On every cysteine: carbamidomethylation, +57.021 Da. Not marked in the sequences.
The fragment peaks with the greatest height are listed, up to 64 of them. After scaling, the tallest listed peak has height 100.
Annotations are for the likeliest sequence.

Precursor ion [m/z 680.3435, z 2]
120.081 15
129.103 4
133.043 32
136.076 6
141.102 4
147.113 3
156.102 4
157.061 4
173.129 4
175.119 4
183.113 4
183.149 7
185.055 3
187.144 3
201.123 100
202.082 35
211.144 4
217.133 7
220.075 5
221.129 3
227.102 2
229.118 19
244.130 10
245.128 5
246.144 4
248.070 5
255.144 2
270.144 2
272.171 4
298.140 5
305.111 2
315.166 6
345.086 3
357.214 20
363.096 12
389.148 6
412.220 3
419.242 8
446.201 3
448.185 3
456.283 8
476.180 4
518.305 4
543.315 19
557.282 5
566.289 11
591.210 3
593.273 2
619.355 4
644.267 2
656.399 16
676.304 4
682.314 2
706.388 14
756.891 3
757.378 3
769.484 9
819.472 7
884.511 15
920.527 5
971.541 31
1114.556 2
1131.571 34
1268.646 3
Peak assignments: 147.113 (y1 +K) | 244.130 (y2 +D(-18.01)) | 357.214 (y3 +L) | 456.283 (y4 +V) | 543.315 (y5 +S) | 656.399 (y6 +L) | 769.484 (y7 +I) | 884.511 (y8 +D) | 971.541 (y9 +S) | 1131.571 (y10 +C) | 566.289 (y10²⁺) | 229.118 (b2 +DI) | 389.148 (b3 +C) | 476.180 (b4 +S) | 591.210 (b5 +D) | 129.103 (y1-H2O) | 227.102 (y2-NH3) | 1114.556 (y10-NH3) | 557.282 (y10-H2O²⁺) | 201.123 (a2) | 448.185 (a4) | 220.075 (int CS-CO) | 248.070 (int CS) | 345.086 (int CSD-H2O) | 363.096 (int CSD) | 133.043 (C(cam) immonium)
Proposed peptide: DICSDILSVLD(-18.01)K, 90%
Mods: dehydration on D11; Precursor mass error: -2.0 ppm; Taxon: Psylliodes chrysocephalus; Neutral mass: 1358.672 Da; Order taken from the database: D1-I2

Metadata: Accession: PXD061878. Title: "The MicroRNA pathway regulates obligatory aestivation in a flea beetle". The sample material stems from Psylliodes chrysocephalus. Conditions of this sample: material: whole body, adult females (pool of 4). Digestion protease: trypsin. Recorded with HCD fragmentation (instrument: Q Exactive).